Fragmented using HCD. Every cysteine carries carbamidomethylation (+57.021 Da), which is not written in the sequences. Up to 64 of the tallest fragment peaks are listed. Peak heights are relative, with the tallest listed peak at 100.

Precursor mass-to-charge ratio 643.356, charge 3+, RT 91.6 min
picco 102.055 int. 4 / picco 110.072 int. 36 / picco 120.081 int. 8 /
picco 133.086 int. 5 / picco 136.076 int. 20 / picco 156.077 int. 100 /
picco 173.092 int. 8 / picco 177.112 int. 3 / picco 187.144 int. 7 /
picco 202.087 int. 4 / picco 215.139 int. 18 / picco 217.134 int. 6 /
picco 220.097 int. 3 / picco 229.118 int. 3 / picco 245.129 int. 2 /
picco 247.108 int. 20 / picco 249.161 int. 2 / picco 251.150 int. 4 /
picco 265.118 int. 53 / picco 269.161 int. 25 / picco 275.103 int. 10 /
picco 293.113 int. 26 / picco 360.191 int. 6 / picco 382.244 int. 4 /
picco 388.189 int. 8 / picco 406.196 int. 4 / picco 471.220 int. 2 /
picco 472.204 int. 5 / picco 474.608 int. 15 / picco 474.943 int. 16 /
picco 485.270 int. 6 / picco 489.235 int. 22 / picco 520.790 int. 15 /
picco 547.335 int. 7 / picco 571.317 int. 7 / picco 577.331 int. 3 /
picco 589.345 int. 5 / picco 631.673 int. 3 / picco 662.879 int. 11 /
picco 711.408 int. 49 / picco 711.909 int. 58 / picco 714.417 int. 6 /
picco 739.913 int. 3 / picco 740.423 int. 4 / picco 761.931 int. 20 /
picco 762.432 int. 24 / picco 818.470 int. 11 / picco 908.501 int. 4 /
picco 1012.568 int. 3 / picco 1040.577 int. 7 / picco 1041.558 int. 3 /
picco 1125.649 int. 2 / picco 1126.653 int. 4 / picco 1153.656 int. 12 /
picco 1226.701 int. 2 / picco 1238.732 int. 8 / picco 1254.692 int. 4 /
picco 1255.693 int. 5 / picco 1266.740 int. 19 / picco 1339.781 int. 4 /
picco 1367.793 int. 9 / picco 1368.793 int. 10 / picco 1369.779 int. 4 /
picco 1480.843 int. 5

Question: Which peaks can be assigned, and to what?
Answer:
156.077: y1
269.161: y2
382.244: y3
908.501: y8
589.345: y10^2
662.879: y11^2
711.408: y12^2
761.931: y13^2
818.470: y14^2
293.113: b2
406.196: b3
251.150: y2-H2O
275.103: b2-H2O
388.189: b3-H2O
489.235: b4-H2O
102.055: a1
265.118: a2
187.144: int IT-CO
215.139: int IT
217.134: int PF-CO
245.129: int PF
110.072: H immonium
120.081: F immonium
136.076: Y immonium
711.909: y12^2 isotope
762.432: y13^2 isotope

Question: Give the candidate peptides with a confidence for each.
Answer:
  EYITPFIRPVMQALLH, 0.99

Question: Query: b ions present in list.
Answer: b2 and b3.

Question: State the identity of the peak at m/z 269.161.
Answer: At m/z 269.161 the ion is y2, which denotes the last 2 residues (LH), charge 1+.

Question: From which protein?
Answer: Importin-7 (IPO7, O95373), residues 533 to 548.